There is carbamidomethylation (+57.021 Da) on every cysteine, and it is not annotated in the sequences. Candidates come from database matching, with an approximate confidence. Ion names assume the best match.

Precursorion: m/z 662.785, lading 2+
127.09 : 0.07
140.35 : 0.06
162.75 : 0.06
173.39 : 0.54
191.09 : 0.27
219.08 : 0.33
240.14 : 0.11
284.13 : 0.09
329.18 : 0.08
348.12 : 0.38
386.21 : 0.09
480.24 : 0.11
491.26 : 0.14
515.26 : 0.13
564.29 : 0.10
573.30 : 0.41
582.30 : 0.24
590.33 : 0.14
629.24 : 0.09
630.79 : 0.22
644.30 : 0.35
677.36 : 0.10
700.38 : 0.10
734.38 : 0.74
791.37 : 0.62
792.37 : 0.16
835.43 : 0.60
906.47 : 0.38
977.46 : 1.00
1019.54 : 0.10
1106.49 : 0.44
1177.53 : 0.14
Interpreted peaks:
977.46: y7
791.37: y6
1106.49: y8
348.12: b3
644.30: y5
219.08: b2
191.09: a2
630.79: p-CH4SO++
1177.53: y9
515.26: y4
386.21: y3
284.13: b3-CH4SO
Interpretation: M[+15.9949]AEWFEENPR - 99%
Mods: oxidation on M1; Chemical formula: C58H81N15O19S; Bond coverage: 7 of 9; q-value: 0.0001; Source protein: DNA topoisomerase (ATP-hydrolyzing) (gyrBR, A0A0D8FW09); Taxon: Ferrimicrobium acidiphilum; Neutral mass: 1323.555 Da; Stretches of unproven order: N8-R10

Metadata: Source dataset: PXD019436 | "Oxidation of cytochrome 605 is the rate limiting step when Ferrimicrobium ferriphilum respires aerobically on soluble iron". Taxon: Ferrimicrobium acidiphilum DSM 19497. The sample: run type: fraction series; strain: DSM 19497; material: cells; fraction: basic reverse phase fraction 04. Cleavage enzyme: trypsin. These are HCD spectra acquired on Orbitrap Fusion.